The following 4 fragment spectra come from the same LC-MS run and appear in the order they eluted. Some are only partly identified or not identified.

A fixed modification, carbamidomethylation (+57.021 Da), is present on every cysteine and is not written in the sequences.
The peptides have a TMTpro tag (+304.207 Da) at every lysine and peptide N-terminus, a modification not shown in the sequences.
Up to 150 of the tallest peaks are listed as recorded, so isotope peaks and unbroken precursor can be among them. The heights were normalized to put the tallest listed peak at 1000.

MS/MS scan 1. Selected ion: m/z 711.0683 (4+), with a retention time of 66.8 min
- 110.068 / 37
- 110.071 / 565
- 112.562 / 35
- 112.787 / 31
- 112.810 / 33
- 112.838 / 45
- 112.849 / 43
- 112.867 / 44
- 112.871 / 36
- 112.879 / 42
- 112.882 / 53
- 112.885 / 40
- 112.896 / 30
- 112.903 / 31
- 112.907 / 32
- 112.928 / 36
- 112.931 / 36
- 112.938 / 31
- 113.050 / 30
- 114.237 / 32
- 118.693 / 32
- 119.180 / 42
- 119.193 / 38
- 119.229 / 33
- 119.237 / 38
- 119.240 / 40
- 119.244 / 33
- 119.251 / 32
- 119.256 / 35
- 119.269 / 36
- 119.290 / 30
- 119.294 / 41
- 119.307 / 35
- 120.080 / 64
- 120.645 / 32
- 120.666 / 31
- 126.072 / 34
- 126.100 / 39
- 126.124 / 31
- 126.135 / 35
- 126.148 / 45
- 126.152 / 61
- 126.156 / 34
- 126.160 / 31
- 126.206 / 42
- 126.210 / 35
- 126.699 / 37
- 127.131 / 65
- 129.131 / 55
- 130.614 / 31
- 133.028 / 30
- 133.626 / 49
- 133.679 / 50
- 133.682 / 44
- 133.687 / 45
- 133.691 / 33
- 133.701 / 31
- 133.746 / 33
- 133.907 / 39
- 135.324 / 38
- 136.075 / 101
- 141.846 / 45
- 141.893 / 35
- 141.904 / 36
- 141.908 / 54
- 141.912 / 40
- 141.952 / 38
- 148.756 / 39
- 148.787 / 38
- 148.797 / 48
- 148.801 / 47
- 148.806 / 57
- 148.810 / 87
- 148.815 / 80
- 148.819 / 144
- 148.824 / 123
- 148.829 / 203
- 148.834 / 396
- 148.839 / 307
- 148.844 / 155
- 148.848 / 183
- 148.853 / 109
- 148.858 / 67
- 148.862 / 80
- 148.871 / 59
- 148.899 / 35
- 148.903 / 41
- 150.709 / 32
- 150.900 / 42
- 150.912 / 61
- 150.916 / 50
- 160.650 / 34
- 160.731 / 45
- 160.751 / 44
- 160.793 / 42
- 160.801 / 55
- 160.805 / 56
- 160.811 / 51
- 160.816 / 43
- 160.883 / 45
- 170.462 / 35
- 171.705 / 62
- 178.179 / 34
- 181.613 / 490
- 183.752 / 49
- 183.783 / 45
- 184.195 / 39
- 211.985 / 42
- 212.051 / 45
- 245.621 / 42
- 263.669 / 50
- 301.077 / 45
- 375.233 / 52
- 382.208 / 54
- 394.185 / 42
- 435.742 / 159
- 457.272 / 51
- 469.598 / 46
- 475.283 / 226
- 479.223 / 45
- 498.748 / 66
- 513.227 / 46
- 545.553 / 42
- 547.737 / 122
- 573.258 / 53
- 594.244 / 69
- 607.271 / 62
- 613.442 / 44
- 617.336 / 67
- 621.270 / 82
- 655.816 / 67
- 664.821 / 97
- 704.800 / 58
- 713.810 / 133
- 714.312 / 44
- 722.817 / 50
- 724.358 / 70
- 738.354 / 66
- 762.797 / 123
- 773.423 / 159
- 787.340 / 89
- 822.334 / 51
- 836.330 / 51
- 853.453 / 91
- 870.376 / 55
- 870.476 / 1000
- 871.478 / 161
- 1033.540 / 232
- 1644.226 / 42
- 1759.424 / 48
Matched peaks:
  375.23 y3
  617.34 y5
  773.42 y7
  870.48 y8
  435.74 y8^2+
  1033.54 y9
  573.26 b2
  513.23 b6^2+
  762.80 b10^2+
  836.33 b11^2+
  853.45 y8-NH3
  475.28 b2-H3PO4
  870.38 b5-H2O
  547.74 b7-H3PO4^2+
  621.27 b8-H3PO4^2+
  713.81 b10-H3PO4^2+
  787.34 b11-H3PO4^2+
  382.21 int(PGVQ)
  110.07 immonium H
  120.08 immonium F
  136.08 immonium Y
  126.12 reporter
  126.14 reporter
  127.13 reporter
  129.13 reporter
  714.31 b10-H3PO4^2+ isotope
  871.48 y8 isotope
Proposed sequence: TS[Phospho]PMSHS[Phospho]FANFHYPGVQNLSR - tentative, 40%; alternatively TS[Phospho]PMS[Phospho]HSFANFHYPGVQNLSR - speculative, 35%; alternatively T[Phospho]SPMS[Phospho]HSFANFHYPGVQNLSR - speculative, 10%; alternatively T[Phospho]SPMSHS[Phospho]FANFHYPGVQNLSR - speculative, 10%
The doubt is over which residue is modified.
Organism: Homo sapiens
Precursor neutral mass: 2840.244 Da

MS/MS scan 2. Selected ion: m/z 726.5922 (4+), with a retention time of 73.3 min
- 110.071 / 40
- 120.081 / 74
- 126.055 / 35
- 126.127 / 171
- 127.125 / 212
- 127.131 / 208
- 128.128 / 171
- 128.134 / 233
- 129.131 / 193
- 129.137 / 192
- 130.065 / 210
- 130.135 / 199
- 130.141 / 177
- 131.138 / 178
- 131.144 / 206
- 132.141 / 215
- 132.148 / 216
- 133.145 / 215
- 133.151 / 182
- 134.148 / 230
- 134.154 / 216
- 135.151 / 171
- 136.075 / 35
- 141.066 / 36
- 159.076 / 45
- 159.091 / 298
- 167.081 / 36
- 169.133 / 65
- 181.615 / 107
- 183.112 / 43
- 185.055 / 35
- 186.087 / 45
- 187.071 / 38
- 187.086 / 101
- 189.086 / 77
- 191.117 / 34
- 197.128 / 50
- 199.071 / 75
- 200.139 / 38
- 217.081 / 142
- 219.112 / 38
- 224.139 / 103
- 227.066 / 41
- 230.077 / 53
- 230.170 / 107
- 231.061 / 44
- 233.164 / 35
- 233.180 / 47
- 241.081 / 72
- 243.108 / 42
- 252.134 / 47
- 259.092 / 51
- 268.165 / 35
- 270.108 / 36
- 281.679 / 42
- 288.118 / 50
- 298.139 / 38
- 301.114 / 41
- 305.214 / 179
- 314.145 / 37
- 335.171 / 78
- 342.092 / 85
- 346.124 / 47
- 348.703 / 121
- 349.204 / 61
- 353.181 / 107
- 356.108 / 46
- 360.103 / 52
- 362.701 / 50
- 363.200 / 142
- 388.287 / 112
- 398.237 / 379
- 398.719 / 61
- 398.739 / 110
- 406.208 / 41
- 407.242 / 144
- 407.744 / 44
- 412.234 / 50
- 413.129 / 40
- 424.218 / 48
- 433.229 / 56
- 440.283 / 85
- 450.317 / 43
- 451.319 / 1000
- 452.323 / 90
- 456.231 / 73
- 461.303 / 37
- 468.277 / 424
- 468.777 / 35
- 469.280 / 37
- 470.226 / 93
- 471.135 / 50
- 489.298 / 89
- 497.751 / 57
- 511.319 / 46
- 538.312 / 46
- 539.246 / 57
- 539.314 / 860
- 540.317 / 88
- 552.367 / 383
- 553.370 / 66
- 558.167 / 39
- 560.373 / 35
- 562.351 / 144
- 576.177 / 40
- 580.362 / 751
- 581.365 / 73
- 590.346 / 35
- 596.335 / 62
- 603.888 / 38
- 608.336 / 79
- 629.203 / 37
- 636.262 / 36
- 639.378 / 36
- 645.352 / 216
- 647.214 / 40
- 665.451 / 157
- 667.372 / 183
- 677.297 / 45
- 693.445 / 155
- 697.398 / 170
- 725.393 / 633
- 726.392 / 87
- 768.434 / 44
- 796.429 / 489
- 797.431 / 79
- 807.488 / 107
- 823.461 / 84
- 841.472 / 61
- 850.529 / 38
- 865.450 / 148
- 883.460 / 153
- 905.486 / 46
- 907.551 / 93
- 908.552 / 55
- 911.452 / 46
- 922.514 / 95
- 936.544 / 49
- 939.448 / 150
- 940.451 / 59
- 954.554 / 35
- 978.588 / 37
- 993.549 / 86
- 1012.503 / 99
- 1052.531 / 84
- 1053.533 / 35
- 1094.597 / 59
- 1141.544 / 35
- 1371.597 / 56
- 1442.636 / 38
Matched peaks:
  451.32 y1
  580.36 y2
  693.45 y3
  807.49 y4
  922.51 y5
  993.55 y6
  1094.60 y7
  468.28 b1
  539.31 b2
  796.43 b4
  883.46 b5
  1012.50 b6
  1141.54 b7
  1371.60 b9
  1442.64 b10
  562.35 y2-H2O
  281.68 y2-H2O^2+
  905.49 y5-NH3
  865.45 b5-H2O
  440.28 a1
  511.32 a2
  697.40 a3
  768.43 a4
  141.07 int(AS-H2O)
  159.08 int(AS)
  187.07 int(DA)
  189.09 int(SE-CO)
  199.07 int(SE-H2O)
  217.08 int(SE)
  230.08 int(DN)
  231.06 int(DD)
  241.08 int(EE-H2O)
  259.09 int(EE)
  270.11 int(ASE-H2O)
  288.12 int(ASE)
  301.11 int(ADN)
  342.09 int(EDD-H2O)
  346.12 int(SEE)
  360.10 int(EDD)
  136.08 immonium Y
  159.09 immonium W
  305.21 tag ion
  126.13 reporter
  127.13 reporter
  127.13 reporter
  128.13 reporter
  128.13 reporter
  129.13 reporter
  129.14 reporter
  130.14 reporter
  130.14 reporter
  131.14 reporter
  131.14 reporter
  132.14 reporter
  132.15 reporter
  133.15 reporter
  133.15 reporter
  134.15 reporter
  134.15 reporter
  135.15 reporter
  452.32 y1 isotope
  469.28 b1 isotope
  540.32 b2 isotope
  581.37 y2 isotope
  797.43 b4 isotope
Proposed sequence: YAWASEEDDASS[Phospho]LTADNLEK - tentative, 50%; alternatively YAWASEEDDAS[Phospho]SLTADNLEK - tentative, 45%
The doubt is over which residue is modified.
Organism: Homo sapiens
Precursor neutral mass: 2902.340 Da

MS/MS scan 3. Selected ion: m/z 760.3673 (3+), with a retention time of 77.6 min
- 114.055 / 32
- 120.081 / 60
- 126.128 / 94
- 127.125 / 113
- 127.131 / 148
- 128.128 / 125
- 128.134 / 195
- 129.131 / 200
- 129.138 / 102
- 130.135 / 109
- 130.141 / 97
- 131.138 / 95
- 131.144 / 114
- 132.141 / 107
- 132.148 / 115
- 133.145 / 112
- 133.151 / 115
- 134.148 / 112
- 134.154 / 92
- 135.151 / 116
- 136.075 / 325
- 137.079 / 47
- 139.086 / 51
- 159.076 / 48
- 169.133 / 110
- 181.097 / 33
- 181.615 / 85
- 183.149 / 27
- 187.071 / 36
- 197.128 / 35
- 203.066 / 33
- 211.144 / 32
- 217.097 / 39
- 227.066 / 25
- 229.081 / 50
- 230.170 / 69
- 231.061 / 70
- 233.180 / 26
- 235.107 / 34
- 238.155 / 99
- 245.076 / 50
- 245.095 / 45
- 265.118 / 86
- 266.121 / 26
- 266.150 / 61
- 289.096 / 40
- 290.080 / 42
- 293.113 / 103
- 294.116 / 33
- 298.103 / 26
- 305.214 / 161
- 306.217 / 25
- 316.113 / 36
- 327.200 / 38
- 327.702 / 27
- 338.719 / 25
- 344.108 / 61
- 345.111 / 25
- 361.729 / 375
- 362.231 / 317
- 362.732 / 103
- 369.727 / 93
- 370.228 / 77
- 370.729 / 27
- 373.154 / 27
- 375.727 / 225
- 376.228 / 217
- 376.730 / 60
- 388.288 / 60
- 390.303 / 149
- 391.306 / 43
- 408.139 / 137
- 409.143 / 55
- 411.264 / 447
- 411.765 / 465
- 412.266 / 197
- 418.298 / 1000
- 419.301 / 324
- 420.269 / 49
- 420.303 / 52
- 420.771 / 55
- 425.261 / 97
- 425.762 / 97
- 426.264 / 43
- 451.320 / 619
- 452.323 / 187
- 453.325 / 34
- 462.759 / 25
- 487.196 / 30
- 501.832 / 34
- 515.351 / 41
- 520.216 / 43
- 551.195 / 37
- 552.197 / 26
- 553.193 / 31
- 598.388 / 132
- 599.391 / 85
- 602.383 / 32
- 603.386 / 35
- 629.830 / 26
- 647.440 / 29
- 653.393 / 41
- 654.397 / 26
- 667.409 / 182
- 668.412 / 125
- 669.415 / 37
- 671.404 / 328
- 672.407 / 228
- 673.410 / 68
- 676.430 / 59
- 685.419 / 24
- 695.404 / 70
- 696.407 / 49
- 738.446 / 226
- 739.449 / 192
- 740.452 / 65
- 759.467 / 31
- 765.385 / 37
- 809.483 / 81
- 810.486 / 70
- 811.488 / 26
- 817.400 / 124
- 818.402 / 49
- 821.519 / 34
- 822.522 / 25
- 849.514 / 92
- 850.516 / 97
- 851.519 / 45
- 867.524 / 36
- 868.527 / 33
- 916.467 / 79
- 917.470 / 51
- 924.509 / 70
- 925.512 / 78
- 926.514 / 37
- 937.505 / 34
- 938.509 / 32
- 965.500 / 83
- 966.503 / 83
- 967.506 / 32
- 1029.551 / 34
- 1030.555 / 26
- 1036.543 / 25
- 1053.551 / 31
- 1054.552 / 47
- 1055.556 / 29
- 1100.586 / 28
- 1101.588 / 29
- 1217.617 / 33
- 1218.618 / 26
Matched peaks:
  451.32 y1
  598.39 y2
  765.39 y3
  418.30 b1
  515.35 b2
  602.38 b3
  965.50 b6
  667.41 y3-H3PO4
  738.45 y4-H3PO4
  369.73 y4-H3PO4^2+
  809.48 y5-H3PO4
  924.51 y6-H3PO4
  462.76 y6-H3PO4^2+
  1053.55 y7-H3PO4
  671.40 b4-H3PO4
  867.52 b6-H3PO4
  390.30 a1
  937.51 a6
  159.08 int(DA-CO)
  169.13 int(PV-CO)
  187.07 int(DA)
  197.13 int(PV)
  227.07 int(ED-H2O)
  245.08 int(ED)
  265.12 int(YE-CO)
  293.11 int(YE)
  298.10 int(EDA-H2O)
  316.11 int(EDA)
  408.14 int(YED)
  120.08 immonium F
  136.08 immonium Y
  305.21 tag ion
  126.13 reporter
  127.13 reporter
  127.13 reporter
  128.13 reporter
  128.13 reporter
  129.13 reporter
  129.14 reporter
  130.14 reporter
  130.14 reporter
  131.14 reporter
  131.14 reporter
  132.14 reporter
  132.15 reporter
  133.15 reporter
  133.15 reporter
  134.15 reporter
  134.15 reporter
  135.15 reporter
  137.08 immonium Y isotope
  266.12 int(YE-CO) isotope
  294.12 int(YE) isotope
  306.22 tag ion isotope
  370.23 y4-H3PO4^2+ isotope
  370.73 y4-H3PO4^2+ 2nd isotope
  391.31 a1 isotope
  409.14 int(YED) isotope
  419.30 b1 isotope
  420.30 b1 2nd isotope
  452.32 y1 isotope
  453.33 y1 2nd isotope
  599.39 y2 isotope
  668.41 y3-H3PO4 isotope
  669.42 y3-H3PO4 2nd isotope
  672.41 b4-H3PO4 isotope
  673.41 b4-H3PO4 2nd isotope
  739.45 y4-H3PO4 isotope
  740.45 y4-H3PO4 2nd isotope
  810.49 y5-H3PO4 isotope
  811.49 y5-H3PO4 2nd isotope
  868.53 b6-H3PO4 isotope
  925.51 y6-H3PO4 isotope
  926.51 y6-H3PO4 2nd isotope
  938.51 a6 isotope
  966.50 b6 isotope
  967.51 b6 2nd isotope
Proposed sequence: LPSS[Phospho]PVYEDAAS[Phospho]FK - firm, 98%
Intensity explained: 62%
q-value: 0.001
Organism: Homo sapiens
Precursor neutral mass: 2278.080 Da

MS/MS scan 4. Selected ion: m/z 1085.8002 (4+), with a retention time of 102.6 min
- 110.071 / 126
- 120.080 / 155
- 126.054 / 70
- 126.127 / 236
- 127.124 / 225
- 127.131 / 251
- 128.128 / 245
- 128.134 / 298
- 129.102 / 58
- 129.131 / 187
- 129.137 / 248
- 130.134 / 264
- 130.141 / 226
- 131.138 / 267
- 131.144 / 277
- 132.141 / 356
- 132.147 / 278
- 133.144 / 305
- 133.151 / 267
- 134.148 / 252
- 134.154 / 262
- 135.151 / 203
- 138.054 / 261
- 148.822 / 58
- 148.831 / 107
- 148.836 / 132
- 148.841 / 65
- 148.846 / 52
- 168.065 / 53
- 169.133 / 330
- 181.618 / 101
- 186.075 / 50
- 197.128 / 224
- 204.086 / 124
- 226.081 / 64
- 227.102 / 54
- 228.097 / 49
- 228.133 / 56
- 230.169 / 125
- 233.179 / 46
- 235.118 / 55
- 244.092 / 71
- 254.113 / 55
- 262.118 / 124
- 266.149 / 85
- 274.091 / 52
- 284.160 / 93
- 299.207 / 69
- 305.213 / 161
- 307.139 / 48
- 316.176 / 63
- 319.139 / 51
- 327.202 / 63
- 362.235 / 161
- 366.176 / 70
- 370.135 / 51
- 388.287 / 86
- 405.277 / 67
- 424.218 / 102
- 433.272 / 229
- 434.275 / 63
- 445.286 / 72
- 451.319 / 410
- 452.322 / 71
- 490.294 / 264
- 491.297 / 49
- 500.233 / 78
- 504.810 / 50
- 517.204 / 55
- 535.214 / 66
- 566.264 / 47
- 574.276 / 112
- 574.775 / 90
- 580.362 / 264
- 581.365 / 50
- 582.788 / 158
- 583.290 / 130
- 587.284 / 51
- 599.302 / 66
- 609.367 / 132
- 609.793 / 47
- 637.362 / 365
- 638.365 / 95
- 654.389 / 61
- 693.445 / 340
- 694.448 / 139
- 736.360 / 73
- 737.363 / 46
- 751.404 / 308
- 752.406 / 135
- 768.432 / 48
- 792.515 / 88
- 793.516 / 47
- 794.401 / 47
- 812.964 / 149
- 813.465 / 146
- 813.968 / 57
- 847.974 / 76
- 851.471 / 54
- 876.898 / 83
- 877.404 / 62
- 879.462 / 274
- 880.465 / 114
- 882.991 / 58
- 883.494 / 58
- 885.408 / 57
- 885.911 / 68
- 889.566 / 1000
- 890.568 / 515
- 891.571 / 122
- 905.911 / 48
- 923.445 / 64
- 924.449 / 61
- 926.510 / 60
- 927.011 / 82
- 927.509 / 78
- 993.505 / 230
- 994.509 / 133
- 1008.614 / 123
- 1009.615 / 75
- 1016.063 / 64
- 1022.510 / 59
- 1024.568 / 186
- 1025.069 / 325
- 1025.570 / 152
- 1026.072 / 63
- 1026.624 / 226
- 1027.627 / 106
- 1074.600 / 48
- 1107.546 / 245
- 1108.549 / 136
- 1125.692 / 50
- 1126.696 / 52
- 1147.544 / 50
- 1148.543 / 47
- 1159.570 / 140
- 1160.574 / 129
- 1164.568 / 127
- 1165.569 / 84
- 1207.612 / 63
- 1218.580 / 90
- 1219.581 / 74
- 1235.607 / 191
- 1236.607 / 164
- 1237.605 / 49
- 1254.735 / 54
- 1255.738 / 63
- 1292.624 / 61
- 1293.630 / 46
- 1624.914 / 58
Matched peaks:
  451.32 y1
  580.36 y2
  693.45 y3
  792.52 y4
  889.57 y5
  445.29 y5^2+
  1026.62 y6
  1125.69 y7
  1254.74 y8
  1624.91 y12
  812.96 y12^2+
  362.24 b1
  433.27 b2
  490.29 b3
  637.36 b4
  751.40 b5
  879.46 b6
  993.51 b7
  1107.55 b8
  1164.57 b9
  1235.61 b10
  1292.62 b11
  1008.61 y6-H2O
  504.81 y6-H2O^2+
  882.99 y14-H3PO4^2+
  926.51 y15-H3PO4^2+
  1024.57 y17-H3PO4^2+
  1147.54 b9-NH3
  1218.58 b10-NH3
  405.28 a2
  609.37 a4
  851.47 a6
  1207.61 a10
  169.13 int(VP-CO)
  197.13 int(VP)
  226.08 int(EN-H2O)
  228.13 int(GLG)
  235.12 int(HP)
  244.09 int(EN)
  262.12 int(FN)
  266.15 int(PVS-H2O)
  284.16 int(PVS)
  319.14 int(GFN)
  327.20 int(GLGV)
  366.18 int(EVH)
  500.23 int(PSSVE)
  599.30 int(PSSVEV)
  110.07 immonium H
  120.08 immonium F
  305.21 tag ion
  126.13 reporter
  127.12 reporter
  127.13 reporter
  128.13 reporter
  128.13 reporter
  129.13 reporter
  129.14 reporter
  130.13 reporter
  130.14 reporter
  131.14 reporter
  131.14 reporter
  132.14 reporter
  132.15 reporter
  133.14 reporter
  133.15 reporter
  134.15 reporter
  134.15 reporter
  135.15 reporter
  434.28 b2 isotope
  452.32 y1 isotope
  491.30 b3 isotope
  581.37 y2 isotope
  638.37 b4 isotope
  694.45 y3 isotope
  752.41 b5 isotope
  793.52 y4 isotope
  813.47 y12^2+ isotope
  813.97 y12^2+ 2nd isotope
  880.47 b6 isotope
  883.49 y14-H3PO4^2+ isotope
  890.57 y5 isotope
  891.57 y5 2nd isotope
  927.01 y15-H3PO4^2+ isotope
  927.51 y15-H3PO4^2+ 2nd isotope
  994.51 b7 isotope
  1009.62 y6-H2O isotope
  1025.07 y17-H3PO4^2+ isotope
  1025.57 y17-H3PO4^2+ 2nd isotope
  1026.07 y17-H3PO4^2+ 3rd isotope
  1027.63 y6 isotope
  1108.55 b8 isotope
  1126.70 y7 isotope
  1148.54 b9-NH3 isotope
  1165.57 b9 isotope
  1219.58 b10-NH3 isotope
  1236.61 b10 isotope
  1237.61 b10 2nd isotope
  1255.74 y8 isotope
  1293.63 b11 isotope
Proposed sequence: GAGFNQNNGAGSENFGLGVVPVSAS[Phospho]PSSVEVHPVLEK - good, 95%
Intensity explained: 80%
Organism: Homo sapiens
Precursor neutral mass: 4339.172 Da

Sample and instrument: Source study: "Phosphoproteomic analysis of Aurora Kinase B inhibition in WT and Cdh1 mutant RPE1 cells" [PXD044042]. This one is from Homo sapiens. Conditions of this sample: strain: RPE1; material: cells; tmt mix: wild type and Cdh1 mutant, barasertib and untreated. The digest was prepared with trypsin. Peptides were fragmented with HCD and the spectra were recorded on Orbitrap Eclipse.